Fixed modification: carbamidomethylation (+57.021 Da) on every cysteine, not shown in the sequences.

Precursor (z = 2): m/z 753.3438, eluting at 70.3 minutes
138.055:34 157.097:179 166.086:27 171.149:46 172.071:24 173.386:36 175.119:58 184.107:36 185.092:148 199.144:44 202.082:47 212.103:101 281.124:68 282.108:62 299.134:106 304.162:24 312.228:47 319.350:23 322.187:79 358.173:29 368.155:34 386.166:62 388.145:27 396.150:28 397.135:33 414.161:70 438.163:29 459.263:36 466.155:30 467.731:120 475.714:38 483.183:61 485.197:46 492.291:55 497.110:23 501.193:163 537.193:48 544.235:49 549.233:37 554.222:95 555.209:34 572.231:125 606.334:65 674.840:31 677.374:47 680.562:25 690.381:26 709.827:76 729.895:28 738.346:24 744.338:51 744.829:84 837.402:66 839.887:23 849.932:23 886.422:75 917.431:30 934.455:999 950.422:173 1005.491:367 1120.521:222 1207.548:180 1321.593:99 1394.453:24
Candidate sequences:
1. SPNSDAPCANGIFR, probability 99%
Theoretical neutral mass: 1504.6729 Da; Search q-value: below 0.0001; Order not fixed by the main ion series: G11-I12
Fragment annotation: 175.119 is y1; 322.187 is y2; 492.291 is y4; 606.334 is y5; 677.374 is y6; 837.402 is y7; 934.455 is y8; 467.731 is y8++; 1005.491 is y9; 1120.521 is y10; 1207.548 is y11; 1321.593 is y12; 709.827 is y13++; 185.092 is b2; 299.134 is b3; 386.166 is b4; 501.193 is b5; 572.231 is b6; 917.431 is y8-NH3; 281.124 is b3-H2O; 282.108 is b3-NH3; 368.155 is b4-H2O; 483.183 is b5-H2O; 554.222 is b6-H2O; 555.209 is b6-NH3; 157.097 is a2; 358.173 is a4; 544.235 is a6; 744.338 is p-H2O++; 744.829 is p-NH3++; 172.071 is internal NG; 184.107 is internal PN-CO; 202.082 is internal NS; 212.103 is internal PN; 388.145 is internal NSDA; 414.161 is internal PNSD; 485.197 is internal PNSDA

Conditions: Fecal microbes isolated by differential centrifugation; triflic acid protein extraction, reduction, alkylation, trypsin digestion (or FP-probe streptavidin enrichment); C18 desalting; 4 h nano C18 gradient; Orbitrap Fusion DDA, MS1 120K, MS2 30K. Sample details: organism: human gut microbiota; material: fecal microbes (stool). Protein digestion was performed with trypsin. Precursors were fragmented using HCD; instrument: Orbitrap Fusion.